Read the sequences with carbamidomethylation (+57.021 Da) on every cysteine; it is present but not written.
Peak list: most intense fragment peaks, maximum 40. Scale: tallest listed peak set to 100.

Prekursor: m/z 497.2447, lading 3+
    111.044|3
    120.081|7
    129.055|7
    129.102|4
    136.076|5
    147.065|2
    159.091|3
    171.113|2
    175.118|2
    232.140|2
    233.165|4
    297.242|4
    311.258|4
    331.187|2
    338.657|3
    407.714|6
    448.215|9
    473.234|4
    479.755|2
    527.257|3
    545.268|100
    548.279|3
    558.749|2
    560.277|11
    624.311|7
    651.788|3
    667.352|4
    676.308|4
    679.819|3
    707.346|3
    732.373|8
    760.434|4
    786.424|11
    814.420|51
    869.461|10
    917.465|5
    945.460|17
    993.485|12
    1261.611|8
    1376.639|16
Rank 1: LS[+27.9949]NRPAFMPSEGR
ID confidence: 80%
Could also be: [+27.9949]-LSNRPAFMPSEGR, probability 5%
Too few site-determining ions to place the modification firmly.
Neutral mass: 1488.712 Da
Fragment ions under the best match:
imm. F: 120.081
y1: 175.118
y2: 232.140
y6(2+): 338.657
b7(2+): 407.714
y4: 448.215
b8(2+): 473.234
y5-H2O: 527.257
y5: 545.268
b6: 667.352
y6: 676.308
y12-H2O(2+): 679.819
a7: 786.424
b7: 814.420
a8: 917.465
b8: 945.460
y11: 1261.611
y12: 1376.639

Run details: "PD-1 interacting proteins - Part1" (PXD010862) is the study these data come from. Origin (species): Mus musculus. Digest: trypsin. Spectra were acquired on Orbitrap Fusion Lumos. Peaks come from MaxQuant's processed lists, in which most multiply charged fragments are given as 1+.